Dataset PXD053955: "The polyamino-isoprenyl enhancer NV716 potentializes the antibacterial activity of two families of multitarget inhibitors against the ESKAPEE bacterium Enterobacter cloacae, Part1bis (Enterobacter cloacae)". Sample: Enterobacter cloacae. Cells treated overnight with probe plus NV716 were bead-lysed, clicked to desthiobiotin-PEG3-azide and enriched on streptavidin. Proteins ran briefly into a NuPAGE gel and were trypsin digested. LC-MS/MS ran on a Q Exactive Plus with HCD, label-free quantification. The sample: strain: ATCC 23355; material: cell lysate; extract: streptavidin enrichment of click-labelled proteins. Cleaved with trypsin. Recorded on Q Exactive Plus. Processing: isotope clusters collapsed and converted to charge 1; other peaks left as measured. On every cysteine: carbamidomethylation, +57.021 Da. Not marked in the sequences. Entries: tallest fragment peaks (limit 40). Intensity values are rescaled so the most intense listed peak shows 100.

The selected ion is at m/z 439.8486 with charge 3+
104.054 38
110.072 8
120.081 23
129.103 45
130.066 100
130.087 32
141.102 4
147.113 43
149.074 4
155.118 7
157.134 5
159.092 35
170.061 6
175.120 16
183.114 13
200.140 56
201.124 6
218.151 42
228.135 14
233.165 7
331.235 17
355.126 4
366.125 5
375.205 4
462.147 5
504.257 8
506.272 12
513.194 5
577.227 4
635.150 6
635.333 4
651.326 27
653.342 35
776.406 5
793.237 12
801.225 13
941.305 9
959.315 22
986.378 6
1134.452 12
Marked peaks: 200.140 (y_2-H2O), 129.103 (y_1-H2O), 147.113 (y_1), 218.151 (y_2), 104.054 (immonium M), 159.092 (immonium W), 130.087 (y_1-NH3), 120.081 (immonium F), 331.235 (y_3), 801.225 (b_6), 110.072 (immonium H), 201.124 (y_2-NH3)
Matches:
  MDHFMDWLAK with an aluminium ion in place of three protons (+23.958 Da); the site is not settled | 40%